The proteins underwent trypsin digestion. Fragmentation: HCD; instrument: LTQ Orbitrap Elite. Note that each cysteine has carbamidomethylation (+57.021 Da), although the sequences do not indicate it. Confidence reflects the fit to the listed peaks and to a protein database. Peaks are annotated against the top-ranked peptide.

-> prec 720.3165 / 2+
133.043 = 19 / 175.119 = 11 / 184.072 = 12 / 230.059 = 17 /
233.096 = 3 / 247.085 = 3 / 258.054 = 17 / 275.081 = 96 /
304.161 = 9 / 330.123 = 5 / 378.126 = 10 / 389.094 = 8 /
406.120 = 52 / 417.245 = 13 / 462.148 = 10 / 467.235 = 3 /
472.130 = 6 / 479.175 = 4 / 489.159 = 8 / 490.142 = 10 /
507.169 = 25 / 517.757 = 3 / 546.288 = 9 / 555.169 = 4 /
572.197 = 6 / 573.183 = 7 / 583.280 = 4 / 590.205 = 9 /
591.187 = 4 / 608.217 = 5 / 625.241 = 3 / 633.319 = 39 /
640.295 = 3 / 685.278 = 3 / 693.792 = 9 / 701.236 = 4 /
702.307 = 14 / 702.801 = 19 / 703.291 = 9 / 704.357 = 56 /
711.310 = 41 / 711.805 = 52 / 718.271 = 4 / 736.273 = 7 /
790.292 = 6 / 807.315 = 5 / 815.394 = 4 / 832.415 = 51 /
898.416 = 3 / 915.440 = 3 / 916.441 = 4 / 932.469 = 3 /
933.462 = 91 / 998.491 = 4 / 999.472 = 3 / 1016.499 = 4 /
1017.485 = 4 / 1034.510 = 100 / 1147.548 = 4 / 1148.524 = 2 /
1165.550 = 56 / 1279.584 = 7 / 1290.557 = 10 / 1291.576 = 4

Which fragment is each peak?
  175.119 y1 +R
  304.161 y2 +Q[Deamidated]
  417.245 y3 +L
  546.288 y4 +E
  633.319 y5 +S
  704.357 y6 +A
  832.415 y7 +Q
  933.462 y8 +T
  467.235 y8^2
  1034.510 y9 +T
  517.757 y9^2
  1165.550 y10 +M
  583.280 y10^2
  1279.584 y11 +N
  640.295 y11^2
  275.081 b2 +CN
  406.120 b3 +M
  507.169 b4 +T
  608.217 b5 +T
  736.273 b6 +Q
  807.315 b7 +A
  815.394 y7-NH3
  916.441 y8-NH3
  1016.499 y9-H2O
  1017.485 y9-NH3
  1147.548 y10-H2O
  1148.524 y10-NH3
  258.054 b2-NH3
  389.094 b3-NH3
  489.159 b4-H2O
  490.142 b4-NH3
  590.205 b5-H2O
  591.187 b5-NH3
  718.271 b6-H2O
  790.292 b7-NH3
  133.043 a1
  247.085 a2
  378.126 a3
  479.175 a4
  711.310 prec-H2O^2
  711.805 prec-NH3^2
  233.096 internal-MT

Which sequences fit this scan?
CNMTTQASELQ[Deamidated]R
Confidence: 99%

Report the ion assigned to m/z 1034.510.
The ion y9 gives the peak at m/z 1034.510; it corresponds to the last 9 residues (TTQASELQR), charge 1+.